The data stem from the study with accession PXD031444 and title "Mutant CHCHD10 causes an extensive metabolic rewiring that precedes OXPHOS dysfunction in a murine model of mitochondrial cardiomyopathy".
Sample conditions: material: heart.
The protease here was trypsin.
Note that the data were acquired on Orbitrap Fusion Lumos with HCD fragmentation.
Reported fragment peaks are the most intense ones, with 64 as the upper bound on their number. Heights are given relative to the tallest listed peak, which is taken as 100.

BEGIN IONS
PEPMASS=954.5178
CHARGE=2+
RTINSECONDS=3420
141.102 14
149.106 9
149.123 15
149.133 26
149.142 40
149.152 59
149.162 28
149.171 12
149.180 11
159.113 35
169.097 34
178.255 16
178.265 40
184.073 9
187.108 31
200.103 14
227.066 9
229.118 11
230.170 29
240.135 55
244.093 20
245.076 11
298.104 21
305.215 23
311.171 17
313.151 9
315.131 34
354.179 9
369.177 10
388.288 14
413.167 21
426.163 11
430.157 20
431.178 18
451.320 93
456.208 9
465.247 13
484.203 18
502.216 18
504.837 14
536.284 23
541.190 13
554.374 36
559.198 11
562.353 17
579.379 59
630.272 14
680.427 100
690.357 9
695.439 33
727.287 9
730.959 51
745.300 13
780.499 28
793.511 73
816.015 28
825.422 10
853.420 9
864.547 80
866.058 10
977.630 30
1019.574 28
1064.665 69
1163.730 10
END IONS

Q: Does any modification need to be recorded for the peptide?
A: Yes, modified as follows: a TMTpro tag on K15.

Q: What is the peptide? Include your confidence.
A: SVEDAQDVSLALTQK[+304.2071] (confidence 0.99)

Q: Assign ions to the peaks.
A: 451.320 = y1 +K[+304.2071]; 579.379 = y2 +Q; 680.427 = y3 +T; 793.511 = y4 +L; 864.547 = y5 +A; 977.630 = y6 +L; 1064.665 = y7 +S; 1163.730 = y8 +V; 187.108 = b2 +SV; 431.178 = b4 +ED; 502.216 = b5 +A; 630.272 = b6 +Q; 745.300 = b7 +D; 562.353 = y2-NH3; 169.097 = b2-H2O; 413.167 = b4-H2O; 484.203 = b5-H2O; 727.287 = b7-H2O; 159.113 = a2; 200.103 = int(AQ); 227.066 = int(ED-H2O); 229.118 = int(VE); 244.093 = int(QD); 245.076 = int(ED); 315.131 = int(DAQ); 430.157 = int(DAQD); 305.215 = intact tag

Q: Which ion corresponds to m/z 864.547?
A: At m/z 864.547 the ion is y5, which denotes the last 5 residues (ALTQK), charge 1+.